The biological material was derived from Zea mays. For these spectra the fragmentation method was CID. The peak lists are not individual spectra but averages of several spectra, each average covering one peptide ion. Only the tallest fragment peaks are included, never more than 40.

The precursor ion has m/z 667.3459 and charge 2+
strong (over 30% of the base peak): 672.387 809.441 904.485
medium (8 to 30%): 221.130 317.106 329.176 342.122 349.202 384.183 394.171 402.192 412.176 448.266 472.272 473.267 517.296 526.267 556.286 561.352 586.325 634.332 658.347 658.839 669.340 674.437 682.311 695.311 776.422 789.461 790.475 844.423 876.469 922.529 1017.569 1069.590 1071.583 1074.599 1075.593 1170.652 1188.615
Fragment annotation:
ion	m/z
b4	317.11
y3	349.20
b5-H2O	412.18
y4	448.27
y5	561.35
y6	674.44
y7	789.46
y7 isotope	790.48
y8	904.49
y9	1017.57
y10	1074.60
y10 isotope	1075.59
Putative peptide: GSDGLDDILVTTK
Confidence: very strong, 99%
Molecular formula: C56H96N14O23 | Theoretical neutral mass: 1332.6773 Da | Explained intensity: 36% | Cleavages seen: 8 of 12 | Order not shown by the fragments: G1-D3, T11-K13